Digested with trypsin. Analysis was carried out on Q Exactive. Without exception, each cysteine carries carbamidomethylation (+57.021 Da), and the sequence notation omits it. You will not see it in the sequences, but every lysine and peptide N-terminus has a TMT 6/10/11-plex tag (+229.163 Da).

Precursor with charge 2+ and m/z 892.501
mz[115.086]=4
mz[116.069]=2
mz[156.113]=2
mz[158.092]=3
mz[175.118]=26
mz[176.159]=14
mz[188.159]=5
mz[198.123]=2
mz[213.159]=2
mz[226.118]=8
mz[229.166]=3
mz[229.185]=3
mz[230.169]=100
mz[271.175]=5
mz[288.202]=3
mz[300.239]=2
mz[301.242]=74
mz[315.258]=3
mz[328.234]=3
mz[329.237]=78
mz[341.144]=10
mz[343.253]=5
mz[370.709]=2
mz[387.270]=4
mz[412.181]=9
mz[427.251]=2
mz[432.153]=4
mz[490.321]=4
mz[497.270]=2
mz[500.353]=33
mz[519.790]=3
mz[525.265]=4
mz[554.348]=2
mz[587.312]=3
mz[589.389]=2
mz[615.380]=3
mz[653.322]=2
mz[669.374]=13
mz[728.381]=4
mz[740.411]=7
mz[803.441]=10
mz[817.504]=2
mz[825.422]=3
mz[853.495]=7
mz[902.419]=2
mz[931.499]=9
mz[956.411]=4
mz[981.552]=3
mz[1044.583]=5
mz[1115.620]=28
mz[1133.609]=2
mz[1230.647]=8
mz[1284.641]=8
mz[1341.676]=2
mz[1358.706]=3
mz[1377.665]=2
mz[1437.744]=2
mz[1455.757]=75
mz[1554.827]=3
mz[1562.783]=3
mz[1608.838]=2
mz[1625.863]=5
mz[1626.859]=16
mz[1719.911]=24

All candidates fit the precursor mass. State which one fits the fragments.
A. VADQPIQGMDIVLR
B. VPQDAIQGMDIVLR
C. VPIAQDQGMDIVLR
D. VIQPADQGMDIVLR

B

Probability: 99%
Fragment matches: y1 at 175.118 | y2 at 288.202 | y3 at 387.270 | y4 at 500.353 | y5 at 615.380 | y7 at 803.441 | y8 at 931.499 | y9 at 1044.583 | y10 at 1115.620 | y11 at 1230.647 | y12 at 1358.706 | y13 at 1455.757 | y13++ at 728.381 | b1 at 329.237 | b3 at 554.348 | b4 at 669.374 | b5 at 740.411 | b6 at 853.495 | b7 at 981.552 | b10 at 1284.641 | y1-NH3 at 158.092 | y2-NH3 at 271.175 | y12-NH3 at 1341.676 | y13-H2O at 1437.744 | a1 at 301.242 | PQ-CO internal at 198.123 | IV internal at 213.159 | PQ internal at 226.118 | PQD internal at 341.144 | PQDA internal at 412.181 | QGMD internal at 432.153 | PQDAI internal at 525.265 | PQDAIQ internal at 653.322 | intact tag at 230.169